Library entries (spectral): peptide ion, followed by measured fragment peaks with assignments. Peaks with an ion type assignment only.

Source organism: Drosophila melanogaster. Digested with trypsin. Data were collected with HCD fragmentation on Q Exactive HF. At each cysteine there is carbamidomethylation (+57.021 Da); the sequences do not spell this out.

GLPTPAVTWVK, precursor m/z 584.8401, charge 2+
<peaks>
1. m/z 84.082 (I=6.7) immonium K-NH3
2. m/z 86.097 (I=89.1) immonium L/I
3. m/z 129.103 (I=11.3) y1-H2O+
4. m/z 130.086 (I=6.6) y1-NH3+
5. m/z 141.102 (I=7.8) int PA-CO
6. m/z 143.118 (I=45.2) a2+
7. m/z 147.113 (I=15.9) y1+
8. m/z 169.097 (I=11.4) int PA
9. m/z 171.113 (I=69.1) b2+
10. m/z 181.097 (I=5.6) int PT-H2O
11. m/z 199.108 (I=50.9) int PT
12. m/z 201.123 (I=4.7) int VT
13. m/z 246.182 (I=2.7) y2+
14. m/z 268.166 (I=10.4) b3+
15. m/z 351.204 (I=2.4) b4-H2O+
16. m/z 369.214 (I=8.7) b4+
17. m/z 400.737 (I=66.9) y7++
18. m/z 432.261 (I=7.6) y3+
19. m/z 451.259 (I=5.2) y8++
20. m/z 499.790 (I=2.5) y9++
21. m/z 533.306 (I=13.8) y4+
22. m/z 555.291 (I=11.3) int PAVTW
23. m/z 632.380 (I=15.7) y5+
24. m/z 654.360 (I=7.2) int PAVTWV
25. m/z 703.415 (I=14.6) y6+
26. m/z 800.467 (I=100.0) y7+
27. m/z 901.511 (I=9.1) y8+
28. m/z 998.565 (I=9.4) y9+
</peaks>
Match confidence: confident

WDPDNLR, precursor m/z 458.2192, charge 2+
<peaks>
1. m/z 70.066 (I=29.4) immonium P
2. m/z 86.097 (I=34.5) immonium L/I
3. m/z 87.056 (I=1.8) immonium N
4. m/z 88.040 (I=2.2) immonium D
5. m/z 158.093 (I=1.5) y1-NH3+
6. m/z 159.092 (I=37.9) immonium W
7. m/z 175.119 (I=17.6) y1+
8. m/z 213.086 (I=2.2) int DP
9. m/z 274.120 (I=1.9) a2+
10. m/z 288.204 (I=2.1) y2+
11. m/z 302.114 (I=9.2) b2+
12. m/z 307.666 (I=30.4) y5++
13. m/z 327.130 (I=5.3) int PDN
14. m/z 385.218 (I=1.7) y3-NH3+
15. m/z 402.245 (I=32.6) y3+
16. m/z 440.210 (I=3.6) int PDNL
17. m/z 449.709 (I=2.5) precursor-NH3++
18. m/z 517.274 (I=18.5) y4+
19. m/z 597.298 (I=7.2) y5-NH3+
20. m/z 614.326 (I=100.0) y5+
21. m/z 729.352 (I=3.7) y6+
</peaks>
Match confidence: confident

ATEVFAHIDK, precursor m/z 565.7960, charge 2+
<peaks>
1. m/z 84.045 (I=25.5) immonium E-H2O
2. m/z 84.081 (I=44.6) immonium K-NH3
3. m/z 86.097 (I=74.7) immonium L/I
4. m/z 102.055 (I=26.7) immonium E
5. m/z 110.072 (I=100.0) immonium H
6. m/z 120.081 (I=70.8) immonium F
7. m/z 129.103 (I=49.4) y1-H2O+
8. m/z 130.087 (I=27.9) y1-NH3+
9. m/z 145.097 (I=31.7) a2+
10. m/z 147.113 (I=48.0) y1+
11. m/z 155.081 (I=32.1) b2-H2O+
12. m/z 173.092 (I=25.0) b2+
13. m/z 203.103 (I=10.7) int TE-CO
14. m/z 223.155 (I=8.8) int HI-CO
15. m/z 231.098 (I=17.6) int TE
16. m/z 251.150 (I=17.8) int HI
17. m/z 262.141 (I=10.7) y2+
18. m/z 284.124 (I=30.5) b3-H2O+
19. m/z 302.135 (I=13.4) b3+
20. m/z 375.224 (I=12.0) y3+
21. m/z 470.750 (I=8.3) y8-H2O++
22. m/z 512.283 (I=21.3) y4+
23. m/z 583.321 (I=22.9) y5+
24. m/z 730.386 (I=38.8) y6+
25. m/z 829.452 (I=24.9) y7+
26. m/z 958.498 (I=16.8) y8+
</peaks>
Match confidence: confident